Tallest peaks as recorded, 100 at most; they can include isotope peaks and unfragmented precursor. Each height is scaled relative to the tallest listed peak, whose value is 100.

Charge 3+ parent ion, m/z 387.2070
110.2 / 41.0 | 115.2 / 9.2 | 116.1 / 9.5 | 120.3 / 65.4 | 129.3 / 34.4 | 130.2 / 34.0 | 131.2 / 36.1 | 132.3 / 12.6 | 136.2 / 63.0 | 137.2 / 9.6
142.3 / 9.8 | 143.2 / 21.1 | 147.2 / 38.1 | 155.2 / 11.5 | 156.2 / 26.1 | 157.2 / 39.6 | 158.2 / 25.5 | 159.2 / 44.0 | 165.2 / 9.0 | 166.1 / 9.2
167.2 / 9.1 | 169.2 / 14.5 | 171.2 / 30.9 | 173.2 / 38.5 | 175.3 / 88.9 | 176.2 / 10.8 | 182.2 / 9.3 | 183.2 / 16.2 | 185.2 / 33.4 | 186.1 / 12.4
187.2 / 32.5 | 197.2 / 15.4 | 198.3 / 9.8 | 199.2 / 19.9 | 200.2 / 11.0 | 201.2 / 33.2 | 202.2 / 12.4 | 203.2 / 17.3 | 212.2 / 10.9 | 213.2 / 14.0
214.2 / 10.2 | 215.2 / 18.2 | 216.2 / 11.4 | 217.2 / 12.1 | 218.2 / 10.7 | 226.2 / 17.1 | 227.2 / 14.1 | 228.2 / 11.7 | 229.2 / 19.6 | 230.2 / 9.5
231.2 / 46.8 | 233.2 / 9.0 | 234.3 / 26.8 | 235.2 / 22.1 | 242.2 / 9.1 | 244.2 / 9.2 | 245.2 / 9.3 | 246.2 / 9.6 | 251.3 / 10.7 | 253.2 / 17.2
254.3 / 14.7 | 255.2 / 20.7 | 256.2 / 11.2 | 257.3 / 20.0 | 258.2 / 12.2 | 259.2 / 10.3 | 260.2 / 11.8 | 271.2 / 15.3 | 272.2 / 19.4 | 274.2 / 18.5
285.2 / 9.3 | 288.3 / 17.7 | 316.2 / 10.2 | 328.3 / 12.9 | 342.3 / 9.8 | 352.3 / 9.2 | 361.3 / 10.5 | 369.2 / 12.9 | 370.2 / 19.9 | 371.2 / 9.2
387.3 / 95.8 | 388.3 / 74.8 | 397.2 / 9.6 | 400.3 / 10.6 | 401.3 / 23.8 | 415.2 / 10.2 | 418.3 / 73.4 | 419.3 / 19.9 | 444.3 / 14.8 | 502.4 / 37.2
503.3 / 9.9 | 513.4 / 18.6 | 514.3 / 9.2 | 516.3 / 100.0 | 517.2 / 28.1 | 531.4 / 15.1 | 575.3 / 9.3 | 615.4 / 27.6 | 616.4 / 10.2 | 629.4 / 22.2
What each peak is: [(157.2, "y(1)-H2O"), (175.3, "y(1)"), (201.2, "b(3)++"), (272.2, "b(2)"), (274.2, "y(2)"), (361.3, "y(3)"), (400.3, "b(7)++ or y(4)-H2O"), (418.3, "y(4)"), (419.3, "y(4) 13C"), (516.3, "b(4)"), (517.2, "b(4) 13C"), (531.4, "y(5)"), (629.4, "b(5)")]
Peptide call: DREDLLGSVR (confident, 98%)
PTMs: none
Chemical formula: C47H82N16O18
Precursor error: -0.1 ppm
Matched intensity: 22%
Backbone bonds with an ion: 8 of 9
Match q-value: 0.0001
Species: Apis mellifera
Precursor neutral mass: 1158.599 Da
Order taken from the database: D1-R2

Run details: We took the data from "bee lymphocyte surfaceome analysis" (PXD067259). Source organism: Apis mellifera. Sample conditions: material: hemocytes; extract: cell-surface tryptic shaving peptides. Peptides were generated by digestion with trypsin. Setup: Orbitrap Exploris 240, HCD. Fragment masses are of low resolution, good to about 0.5 m/z.